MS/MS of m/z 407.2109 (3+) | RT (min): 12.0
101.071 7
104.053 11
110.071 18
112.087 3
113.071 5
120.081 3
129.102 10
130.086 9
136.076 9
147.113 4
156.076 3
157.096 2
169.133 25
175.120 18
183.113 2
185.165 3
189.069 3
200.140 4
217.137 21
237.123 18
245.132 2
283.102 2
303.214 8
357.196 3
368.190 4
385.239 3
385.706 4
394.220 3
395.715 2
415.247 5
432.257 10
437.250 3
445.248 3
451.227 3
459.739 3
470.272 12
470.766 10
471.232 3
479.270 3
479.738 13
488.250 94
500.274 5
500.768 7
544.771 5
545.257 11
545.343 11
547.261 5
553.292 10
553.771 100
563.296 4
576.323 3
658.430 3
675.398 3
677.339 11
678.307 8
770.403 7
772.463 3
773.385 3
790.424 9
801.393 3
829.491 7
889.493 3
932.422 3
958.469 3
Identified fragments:
y1: 175.120
y3: 437.250
y6²⁺: 394.220
y7²⁺: 459.739
y8²⁺: 488.250
y9²⁺: 553.771
b2: 245.132
y4-NH3: 576.323
y5-NH3²⁺: 357.196
y6-NH3: 770.403
y6-NH3²⁺: 385.706
y7-NH3²⁺: 451.227
y8-NH3: 958.469
y8-NH3²⁺: 479.738
y9-NH3²⁺: 545.257
a2: 217.137
MG internal: 189.069
imm. M: 104.053
imm. H: 110.071
imm. R-NH3: 112.087
imm. Y: 136.076
Best candidate: IMGMGHRVYR
Conf.: 0.99
Modified residues: none; Elemental formula: C52H86N18O12S2; Theoretical neutral mass: 1218.6114 Da; Intensity explained: 56%; Bond coverage: 6 of 9; Source protein: Citrate synthase (Amuc_1572, B2ULK6); Protein's organism: Akkermansia muciniphila; Order not shown by the fragments: G5-R7, V8-Y9

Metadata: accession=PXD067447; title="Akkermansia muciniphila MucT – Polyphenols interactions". Sample species: Akkermansia muciniphila ATCC BAA-835. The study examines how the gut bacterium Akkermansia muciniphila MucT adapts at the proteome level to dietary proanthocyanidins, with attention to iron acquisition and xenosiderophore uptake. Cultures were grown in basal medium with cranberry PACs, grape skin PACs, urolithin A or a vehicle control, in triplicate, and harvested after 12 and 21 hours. Recorded for this sample: strain: MucT (ATCC BAA-835); material: cells; medium: basal medium; treatment: vehicle control; time: 21 h. Proteins were proteolysed with trypsin. MS/MS on Orbitrap Exploris 480, fragmentation by HCD.